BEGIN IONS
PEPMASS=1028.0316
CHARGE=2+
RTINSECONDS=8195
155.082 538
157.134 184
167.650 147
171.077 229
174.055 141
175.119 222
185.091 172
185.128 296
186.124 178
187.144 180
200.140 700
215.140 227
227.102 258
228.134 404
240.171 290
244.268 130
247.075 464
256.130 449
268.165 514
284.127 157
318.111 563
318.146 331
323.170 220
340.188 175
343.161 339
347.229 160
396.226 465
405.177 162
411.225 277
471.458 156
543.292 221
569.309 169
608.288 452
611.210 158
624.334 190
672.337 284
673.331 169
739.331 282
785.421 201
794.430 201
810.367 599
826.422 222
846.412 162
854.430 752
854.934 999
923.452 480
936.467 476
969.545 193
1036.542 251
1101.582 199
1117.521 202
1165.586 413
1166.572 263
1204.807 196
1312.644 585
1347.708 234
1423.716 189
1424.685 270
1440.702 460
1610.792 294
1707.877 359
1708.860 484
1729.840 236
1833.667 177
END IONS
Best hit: ALYPGIQFEIIAMSTTGDK (confident)
Mods: none
Matched intensity: 42%
Backbone bonds with an ion: 11 of 18
From protein: Porphobilinogen deaminase (Hmbs, P22907)
Position in protein: 44-62
Organism: Mus musculus
Precursor neutral mass: 2054.049 Da
Assigned peaks:
a2: 157.134
b2: 185.128
int PGI: 268.165
int YPG: 318.146
int PGIQ: 396.226
int QFE: 405.177
int PGIQF: 543.292
y6: 608.288
int PGIQFE: 672.337
y7: 739.331
y8: 810.367
y16 2+: 854.430
y16 2+ isotope: 854.934
y9: 923.452
y10: 1036.542
y11: 1165.586
y12: 1312.644
y13: 1440.702
y15: 1610.792
y16: 1707.877

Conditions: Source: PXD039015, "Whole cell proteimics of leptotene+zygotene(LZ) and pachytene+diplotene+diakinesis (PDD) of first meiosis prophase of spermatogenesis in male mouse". The sample analysed here came from Mus musculus. The proteins underwent trypsin digestion. Run on Q Exactive Plus, fragmented with HCD.